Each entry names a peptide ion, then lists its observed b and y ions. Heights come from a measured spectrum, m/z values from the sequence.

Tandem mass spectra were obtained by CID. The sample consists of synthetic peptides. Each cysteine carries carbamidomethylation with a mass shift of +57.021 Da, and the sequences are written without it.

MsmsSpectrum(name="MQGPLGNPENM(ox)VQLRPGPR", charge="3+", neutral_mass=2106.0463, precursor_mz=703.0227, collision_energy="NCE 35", peaks=[(260.106, 4, "b_2"), (317.128, 2, "b_3"), (592.322, 2, "y_10^2"), (762.391, 6, "y_13^2"), (790.902, 14, "y_14^2"), (847.444, 2, "y_15^2"), (895.970, 17, "y_16^2"), (924.424, 100, "b_9"), (988.510, 3, "y_18^2")])

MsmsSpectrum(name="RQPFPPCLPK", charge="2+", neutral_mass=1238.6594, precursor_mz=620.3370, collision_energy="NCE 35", peaks=[(244.166, 35, "y_2"), (285.167, 4, "b_2"), (307.670, 1, "y_5^2"), (313.674, 1, "b_5^2"), (356.197, 3, "y_6^2"), (357.250, 5, "y_3"), (362.200, 3, "b_6^2"), (382.220, 1, "b_3"), (429.731, 1, "y_7^2"), (442.216, 11, "b_7^2"), (478.257, 4, "y_8^2"), (498.758, 18, "b_8^2"), (517.280, 5, "y_4"), (529.288, 38, "b_4"), (542.286, 8, "y_9^2"), (547.284, 16, "b_9^2"), (614.333, 14, "y_5"), (626.341, 1, "b_5"), (711.386, 28, "y_6"), (723.394, 1, "b_6"), (883.424, 16, "b_7"), (955.507, 9, "y_8"), (996.508, 100, "b_8"), (1083.566, 3, "y_9"), (1093.561, 5, "b_9")])

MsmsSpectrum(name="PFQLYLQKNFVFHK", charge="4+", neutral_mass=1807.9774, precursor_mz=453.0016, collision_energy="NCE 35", peaks=[(147.113, 2, "y_1"), (216.124, 3, "y_3^2"), (245.128, 6, "b_2"), (265.658, 5, "y_4^2"), (284.172, 5, "y_2"), (339.192, 4, "y_5^2"), (373.187, 26, "b_3"), (387.557, 17, "y_9^3"), (396.214, 7, "y_6^2"), (431.240, 100, "y_3"), (441.912, 12, "y_10^3"), (460.261, 5, "y_7^2"), (479.606, 4, "y_11^3"), (486.271, 54, "b_4"), (509.790, 3, "b_8^2"), (522.293, 15, "y_12^3"), (524.290, 33, "y_8^2"), (530.309, 12, "y_4"), (554.965, 11, "b_13^3"), (566.811, 26, "b_9^2"), (571.315, 39, "y_13^3"), (580.832, 81, "y_9^2"), (640.345, 63, "b_10^2"), (649.334, 29, "b_5"), (662.364, 22, "y_10^2"), (677.377, 2, "y_5"), (689.880, 2, "b_11^2"), (718.906, 10, "y_11^2"), (762.419, 6, "b_6"), (763.414, 3, "b_12^2"), (791.420, 4, "y_6"), (890.477, 5, "b_7"), (919.515, 2, "y_7"), (1018.572, 3, "b_8")])

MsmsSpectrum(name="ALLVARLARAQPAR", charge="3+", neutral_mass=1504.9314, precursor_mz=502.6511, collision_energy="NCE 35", peaks=[(175.119, 38, "y_1"), (185.128, 42, "b_2"), (298.213, 25, "b_3"), (343.209, 29, "y_3"), (349.706, 4, "y_6^2"), (369.255, 8, "b_7^2"), (385.225, 12, "y_7^2"), (397.281, 4, "b_4"), (441.767, 62, "y_8^2"), (468.318, 12, "b_5"), (471.267, 12, "y_4"), (482.824, 79, "b_9^2"), (518.343, 12, "b_10^2"), (519.818, 4, "y_9^2"), (542.305, 54, "y_5"), (555.336, 17, "y_10^2"), (582.372, 42, "b_11^2"), (604.870, 17, "y_11^2"), (624.419, 17, "b_6"), (630.899, 58, "b_12^2"), (661.412, 29, "y_12^2"), (666.417, 100, "b_13^2"), (808.540, 4, "b_8")])

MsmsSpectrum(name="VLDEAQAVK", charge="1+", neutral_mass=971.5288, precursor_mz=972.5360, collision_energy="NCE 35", peaks=[(328.187, 2, "b_3"), (445.277, 12, "y_4"), (457.229, 5, "b_4"), (516.314, 33, "y_5"), (528.266, 20, "b_5"), (645.357, 70, "y_6"), (656.325, 15, "b_6"), (727.362, 100, "b_7"), (760.384, 25, "y_7"), (826.430, 55, "b_8"), (873.468, 2, "y_8")])

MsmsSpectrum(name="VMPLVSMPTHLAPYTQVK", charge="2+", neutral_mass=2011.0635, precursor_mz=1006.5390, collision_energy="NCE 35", peaks=[(441.253, 2, "b_4"), (475.287, 2, "y_4"), (528.795, 4, "y_9^2"), (540.321, 3, "b_5"), (627.353, 5, "b_6"), (693.366, 1, "y_12^2"), (735.404, 26, "y_6"), (736.882, 11, "y_13^2"), (758.394, 4, "b_7"), (769.399, 3, "b_14^2"), (786.416, 6, "y_14^2"), (806.441, 14, "y_7"), (883.952, 2, "b_16^2"), (891.485, 100, "y_16^2"), (919.525, 6, "y_8"), (933.486, 4, "b_17^2"), (957.005, 6, "y_17^2"), (1056.584, 4, "y_9"), (1093.553, 4, "b_10"), (1157.631, 2, "y_10"), (1206.637, 10, "b_11"), (1254.684, 58, "y_11"), (1277.674, 29, "b_12"), (1385.725, 9, "y_12"), (1472.757, 22, "y_13"), (1537.791, 3, "b_14"), (1571.825, 3, "y_14"), (1638.838, 1, "b_15"), (1766.897, 2, "b_16"), (1781.962, 2, "y_16"), (1865.965, 1, "b_17")])

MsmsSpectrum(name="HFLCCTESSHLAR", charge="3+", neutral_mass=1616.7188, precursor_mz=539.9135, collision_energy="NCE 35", peaks=[(175.119, 8, "y_1"), (199.613, 2, "b_3^2"), (246.156, 8, "y_2"), (248.653, 6, "y_4^2"), (279.628, 11, "b_4^2"), (285.135, 26, "b_2"), (292.169, 6, "y_5^2"), (335.685, 10, "y_6^2"), (359.240, 15, "y_3"), (398.219, 8, "b_3"), (400.206, 2, "y_7^2"), (410.167, 6, "b_6^2"), (450.730, 6, "y_8^2"), (474.689, 6, "b_7^2"), (496.299, 23, "y_4"), (518.205, 44, "b_8^2"), (530.746, 100, "y_9^2"), (558.249, 11, "b_4"), (583.331, 15, "y_5"), (610.761, 25, "y_10^2"), (630.250, 8, "b_10^2"), (667.303, 84, "y_11^2"), (670.363, 32, "y_6"), (686.792, 9, "b_11^2"), (718.280, 12, "b_5"), (722.311, 11, "b_12^2"), (740.837, 54, "y_12^2"), (799.406, 13, "y_7"), (819.328, 5, "b_6"), (900.453, 9, "y_8"), (948.370, 7, "b_7"), (1035.402, 2, "b_8"), (1060.484, 6, "y_9")])

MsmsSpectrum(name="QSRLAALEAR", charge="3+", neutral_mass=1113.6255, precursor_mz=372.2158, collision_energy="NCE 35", peaks=[(216.098, 3, "b_2"), (246.156, 100, "y_2"), (278.664, 7, "b_5^2"), (280.164, 7, "y_5^2"), (314.182, 11, "b_6^2"), (375.199, 58, "y_3"), (435.246, 11, "b_8^2"), (450.275, 11, "y_8^2"), (470.764, 4, "b_9^2"), (485.283, 3, "b_4"), (488.283, 38, "y_4"), (493.791, 8, "y_9^2"), (556.320, 4, "b_5"), (559.320, 19, "y_5"), (627.357, 8, "b_6"), (630.357, 3, "y_6")])

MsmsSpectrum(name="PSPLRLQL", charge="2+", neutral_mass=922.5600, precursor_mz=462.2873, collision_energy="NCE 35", peaks=[(185.092, 27, "b_2"), (370.245, 100, "y_6^2"), (373.245, 1, "y_3"), (396.740, 23, "b_7^2"), (413.761, 7, "y_7^2"), (529.346, 4, "y_4"), (551.330, 3, "b_5"), (642.430, 4, "y_5"), (664.414, 2, "b_6"), (739.482, 92, "y_6"), (792.473, 2, "b_7"), (826.515, 9, "y_7")])

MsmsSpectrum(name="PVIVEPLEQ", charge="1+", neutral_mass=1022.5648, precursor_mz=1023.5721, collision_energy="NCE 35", peaks=[(310.213, 3, "b_3"), (389.203, 2, "y_3"), (409.281, 4, "b_4"), (486.256, 86, "y_4"), (538.324, 33, "b_5"), (615.298, 14, "y_5"), (635.376, 4, "b_6"), (714.367, 11, "y_6"), (748.460, 19, "b_7"), (827.451, 6, "y_7"), (877.503, 100, "b_8")])

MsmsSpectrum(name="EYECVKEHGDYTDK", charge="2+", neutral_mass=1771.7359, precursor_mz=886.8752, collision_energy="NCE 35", peaks=[(363.187, 7, "y_3"), (422.156, 3, "b_3"), (526.251, 47, "y_4"), (641.278, 10, "y_5"), (676.301, 30, "y_11^2"), (681.255, 10, "b_5"), (698.299, 37, "y_6"), (740.822, 10, "y_12^2"), (809.350, 3, "b_6"), (813.822, 100, "b_13^2"), (822.354, 37, "y_13^2"), (835.358, 37, "y_7"), (938.392, 13, "b_7"), (964.401, 30, "y_8"), (1075.451, 20, "b_8"), (1092.496, 40, "y_9"), (1191.564, 13, "y_10"), (1247.500, 37, "b_10"), (1351.595, 7, "y_11"), (1410.563, 7, "b_11"), (1626.638, 3, "b_13")])

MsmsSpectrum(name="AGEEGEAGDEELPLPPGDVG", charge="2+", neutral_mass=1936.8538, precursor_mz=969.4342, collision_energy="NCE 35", peaks=[(444.173, 3, "b_5"), (541.262, 80, "y_6"), (573.215, 3, "b_6"), (644.252, 3, "b_7"), (701.274, 1, "b_8"), (751.398, 27, "y_8"), (816.301, 5, "b_9"), (864.483, 20, "y_9"), (945.343, 3, "b_10"), (993.525, 3, "y_10"), (1074.386, 23, "b_11"), (1122.568, 4, "y_11"), (1187.470, 32, "b_12"), (1237.595, 2, "y_12"), (1294.616, 5, "y_13"), (1365.653, 5, "y_14"), (1397.607, 100, "b_14"), (1551.717, 1, "y_16"), (1763.761, 1, "b_18")])

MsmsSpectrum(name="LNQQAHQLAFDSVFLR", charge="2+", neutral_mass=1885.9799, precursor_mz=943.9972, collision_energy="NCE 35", peaks=[(288.203, 2, "y_2"), (356.193, 4, "b_3"), (435.271, 14, "y_3"), (467.249, 1, "b_8^2"), (484.251, 3, "b_4"), (534.340, 5, "y_4"), (555.289, 7, "b_5"), (576.301, 4, "b_10^2"), (621.372, 100, "y_5"), (666.857, 6, "y_11^2"), (677.331, 2, "b_12^2"), (692.347, 30, "b_6"), (702.375, 2, "y_12^2"), (736.399, 28, "y_6"), (766.404, 3, "y_13^2"), (820.406, 40, "b_7"), (830.434, 6, "y_14^2"), (883.467, 46, "y_7"), (887.455, 8, "y_15^2"), (933.490, 13, "b_8"), (954.504, 70, "y_8"), (1004.527, 28, "b_9"), (1067.588, 82, "y_9"), (1151.596, 16, "b_10"), (1195.647, 62, "y_10"), (1266.623, 51, "b_11"), (1332.706, 74, "y_11"), (1353.655, 3, "b_12"), (1403.743, 35, "y_12"), (1452.723, 7, "b_13"), (1531.802, 7, "y_13"), (1599.791, 4, "b_14"), (1712.875, 8, "b_15")])

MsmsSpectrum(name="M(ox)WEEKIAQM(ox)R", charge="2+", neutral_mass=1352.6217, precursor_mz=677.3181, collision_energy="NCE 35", peaks=[(334.122, 29, "b_2"), (450.213, 29, "y_3"), (463.165, 43, "b_3"), (521.250, 100, "y_4"), (592.207, 43, "b_4"), (603.800, 14, "y_9^2"), (634.334, 71, "y_5"), (762.429, 57, "y_6"), (833.386, 43, "b_6"), (891.472, 57, "y_7"), (904.423, 14, "b_7"), (1020.514, 29, "y_8")])